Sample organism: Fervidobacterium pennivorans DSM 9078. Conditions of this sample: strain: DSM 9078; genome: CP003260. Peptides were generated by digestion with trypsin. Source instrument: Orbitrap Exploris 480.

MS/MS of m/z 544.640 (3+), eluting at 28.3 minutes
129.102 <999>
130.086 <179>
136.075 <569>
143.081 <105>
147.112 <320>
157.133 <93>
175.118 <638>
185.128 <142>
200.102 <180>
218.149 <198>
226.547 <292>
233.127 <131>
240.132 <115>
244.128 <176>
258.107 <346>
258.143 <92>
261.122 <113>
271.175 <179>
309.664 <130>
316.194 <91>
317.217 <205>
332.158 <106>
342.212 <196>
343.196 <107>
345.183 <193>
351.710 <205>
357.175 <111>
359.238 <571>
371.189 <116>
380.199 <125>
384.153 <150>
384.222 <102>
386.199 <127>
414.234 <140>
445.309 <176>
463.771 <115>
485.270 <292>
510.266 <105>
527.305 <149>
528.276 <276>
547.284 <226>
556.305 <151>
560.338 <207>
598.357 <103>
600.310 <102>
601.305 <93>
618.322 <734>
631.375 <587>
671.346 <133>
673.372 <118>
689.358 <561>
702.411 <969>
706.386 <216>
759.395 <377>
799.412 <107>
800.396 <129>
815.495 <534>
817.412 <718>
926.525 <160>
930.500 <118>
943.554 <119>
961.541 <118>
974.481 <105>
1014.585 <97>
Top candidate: KGTPYAAQLAADKVAK
Probability: 0.99
Mods: none; Theoretical neutral mass: 1630.9043 Da; Bond coverage: 13 of 15; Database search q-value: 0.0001; Stretches of unproven order: K1-T3
Explained peaks:
129.102: y(1)-H2O
130.086: y(1)-NH3
136.075: Y immonium
143.081: int AA
147.112: y(1)
157.133: int LA-CO
185.128: int LA
200.102: int AQ
218.149: y(2)
233.127: int PY-CO
244.128: int DK
258.107: int AAD
261.122: int PY
309.664: b(6) 2+
316.194: y(6) 2+
317.217: y(3)
332.158: int PYA
343.196: y(7)-NH3 2+
345.183: b(7) 2+
351.710: y(7) 2+
371.189: int LAAD
384.222: b(4)
386.199: int AADK
414.234: int ADKV
445.309: y(4)
463.771: y(9)-NH3 2+
528.276: b(11)-NH3 2+
547.284: b(5)
560.338: y(5)
600.310: b(6)-H2O
618.322: b(6)
631.375: y(6)
671.346: b(7)-H2O
673.372: y(13) 2+
689.358: b(7)
702.411: y(7)
799.412: b(8)-H2O
800.396: b(8)-NH3
815.495: y(8)
817.412: b(8)
926.525: y(9)-NH3
930.500: b(9)
943.554: y(9)
1014.585: y(10)